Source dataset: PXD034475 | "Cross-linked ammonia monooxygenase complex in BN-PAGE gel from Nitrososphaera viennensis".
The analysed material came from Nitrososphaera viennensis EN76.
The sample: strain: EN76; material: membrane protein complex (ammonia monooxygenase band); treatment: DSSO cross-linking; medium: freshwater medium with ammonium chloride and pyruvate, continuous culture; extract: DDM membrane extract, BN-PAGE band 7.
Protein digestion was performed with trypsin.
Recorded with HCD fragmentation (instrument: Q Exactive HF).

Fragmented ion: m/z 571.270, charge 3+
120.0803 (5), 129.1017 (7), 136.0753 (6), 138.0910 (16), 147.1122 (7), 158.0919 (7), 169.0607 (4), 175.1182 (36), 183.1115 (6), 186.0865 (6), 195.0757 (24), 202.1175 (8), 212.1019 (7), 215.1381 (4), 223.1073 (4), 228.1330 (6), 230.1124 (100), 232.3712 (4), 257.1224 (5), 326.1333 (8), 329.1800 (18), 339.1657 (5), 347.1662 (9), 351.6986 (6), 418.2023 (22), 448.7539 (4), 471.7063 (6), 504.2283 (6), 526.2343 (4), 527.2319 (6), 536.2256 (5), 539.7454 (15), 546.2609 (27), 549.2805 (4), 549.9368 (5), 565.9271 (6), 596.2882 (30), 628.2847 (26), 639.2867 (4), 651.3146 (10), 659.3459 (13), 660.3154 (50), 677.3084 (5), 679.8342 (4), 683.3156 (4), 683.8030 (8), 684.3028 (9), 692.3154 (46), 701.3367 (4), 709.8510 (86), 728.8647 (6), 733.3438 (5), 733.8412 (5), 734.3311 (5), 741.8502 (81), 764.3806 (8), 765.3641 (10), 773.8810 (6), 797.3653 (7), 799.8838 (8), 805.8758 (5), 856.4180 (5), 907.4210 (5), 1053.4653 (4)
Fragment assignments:
mz,ion
175.1182,y1
347.1662,y3
418.2023,y4
546.2609,y5
659.3459,y6
536.2256,y9^2
628.2847,y11^2
692.3154,y12^2
741.8502,y13^2
805.8758,y14^2
230.1124,b2
329.1800,b3
1053.4653,b9
158.0919,y1-NH3
856.4180,y8-CH4SO
504.2283,y9-CH4SO^2
596.2882,y11-CH4SO^2
660.3154,y12-CH4SO^2
683.3156,y12-H2O^2
683.8030,y12-NH3^2
709.8510,y13-CH4SO^2
773.8810,y14-CH4SO^2
797.3653,y14-NH3^2
212.1019,b2-H2O
202.1175,a2
549.9368,prec-CH4SO^3
228.1330,int QV
257.1224,int QAG
684.3028,y12-NH3^2 13C
Peptide matches:
#1 TQVQLAENM[Oxidation]LQAGDR + a sodium ion in place of a proton (+21.982 Da) (site open) [90%]
Protein match: Putative iron/lead transporter (NVIE_013460, A0A060HJ83); Position in protein: 46-60